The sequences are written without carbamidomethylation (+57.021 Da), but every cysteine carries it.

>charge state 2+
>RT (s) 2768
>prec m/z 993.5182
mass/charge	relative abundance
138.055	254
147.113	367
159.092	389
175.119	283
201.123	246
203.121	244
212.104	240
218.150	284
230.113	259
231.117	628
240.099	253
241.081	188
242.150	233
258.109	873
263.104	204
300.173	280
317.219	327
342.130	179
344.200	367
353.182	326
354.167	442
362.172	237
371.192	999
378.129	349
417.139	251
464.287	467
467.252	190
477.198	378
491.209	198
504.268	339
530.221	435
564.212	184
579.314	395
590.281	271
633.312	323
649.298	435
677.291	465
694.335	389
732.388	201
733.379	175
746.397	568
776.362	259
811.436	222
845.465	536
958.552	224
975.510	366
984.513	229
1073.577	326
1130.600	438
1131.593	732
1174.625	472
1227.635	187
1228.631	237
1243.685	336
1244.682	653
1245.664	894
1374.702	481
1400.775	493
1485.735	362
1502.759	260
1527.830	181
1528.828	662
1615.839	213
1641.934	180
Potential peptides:
#1 QELLQEATDIVLEDLEK	confident
Explained intensity: 42%
Measured neutral mass: 1985.022 Da
Assigned peaks: y(1)+ +K 147.113; y(4)+ +DLE 504.268; y(5)+ +E 633.312; y(6)+ +L 746.397; y(7)+ +V 845.465; y(8)+ +I 958.552; y(9)+ +D 1073.577; y(10)+ +T 1174.625; y(11)+ +A 1245.664; y(12)+ +E 1374.702; y(13)+ +Q 1502.759; y(14)+ +L 1615.839; b(2)+ +QE 258.109; b(3)+ +L 371.192; y(11)-NH3+ 1228.631; y(13)-NH3+ 1485.735; b(2)-H2O+ 240.099; b(2)-NH3+ 241.081; b(3)-H2O+ 353.182; b(3)-NH3+ 354.167; b(4)-NH3+ 467.252; a(2)+ 230.113; p-H2O++ 984.513; int. LQ 242.150

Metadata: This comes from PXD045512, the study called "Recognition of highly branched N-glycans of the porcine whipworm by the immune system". Organism: Trichuris suis. For digestion, trypsin was used. The instrument was Q Exactive.